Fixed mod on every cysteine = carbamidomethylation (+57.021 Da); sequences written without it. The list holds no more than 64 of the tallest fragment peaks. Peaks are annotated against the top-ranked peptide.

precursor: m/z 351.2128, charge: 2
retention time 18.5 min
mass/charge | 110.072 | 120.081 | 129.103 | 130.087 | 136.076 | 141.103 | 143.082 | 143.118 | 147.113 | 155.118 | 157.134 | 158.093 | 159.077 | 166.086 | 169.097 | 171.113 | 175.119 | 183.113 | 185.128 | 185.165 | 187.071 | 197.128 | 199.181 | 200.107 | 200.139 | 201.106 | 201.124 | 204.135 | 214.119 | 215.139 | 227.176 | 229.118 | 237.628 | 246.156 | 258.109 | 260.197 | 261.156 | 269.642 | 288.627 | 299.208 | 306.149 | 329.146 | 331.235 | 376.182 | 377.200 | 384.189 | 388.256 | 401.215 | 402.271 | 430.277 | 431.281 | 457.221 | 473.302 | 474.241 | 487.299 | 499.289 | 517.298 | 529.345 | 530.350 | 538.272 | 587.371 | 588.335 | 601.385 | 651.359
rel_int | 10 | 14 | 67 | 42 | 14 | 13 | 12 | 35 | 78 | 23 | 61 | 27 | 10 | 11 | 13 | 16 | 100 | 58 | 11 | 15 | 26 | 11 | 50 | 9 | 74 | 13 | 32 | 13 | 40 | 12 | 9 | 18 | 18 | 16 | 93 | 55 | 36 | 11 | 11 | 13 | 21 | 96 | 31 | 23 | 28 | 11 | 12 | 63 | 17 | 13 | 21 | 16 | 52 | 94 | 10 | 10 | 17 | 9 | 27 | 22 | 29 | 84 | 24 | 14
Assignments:
m/z 129.103: y1-H2O
m/z 130.087: y1-NH3
m/z 147.113: y1
m/z 201.124: a2
m/z 214.119: int(AAA)
m/z 229.118: b2
m/z 258.109: int(DAA)
m/z 260.197: y2
m/z 329.146: int(DAAA)
m/z 331.235: y3
m/z 402.271: y4
m/z 588.335: y6
Suggested sequence: LDAAAIK
Probability correct: 99%
PTMs: none; Precursor error: -1.3 ppm; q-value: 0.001; Precursor neutral mass: 700.411 Da; Order not fixed by the main ion series: none

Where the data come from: Sample origin: Moorella thermoacetica ATCC 39073. Recorded for this sample: strain: ATCC 39073. The protease here was trypsin. Mass spectrometer Orbitrap Fusion Lumos, fragmentation HCD.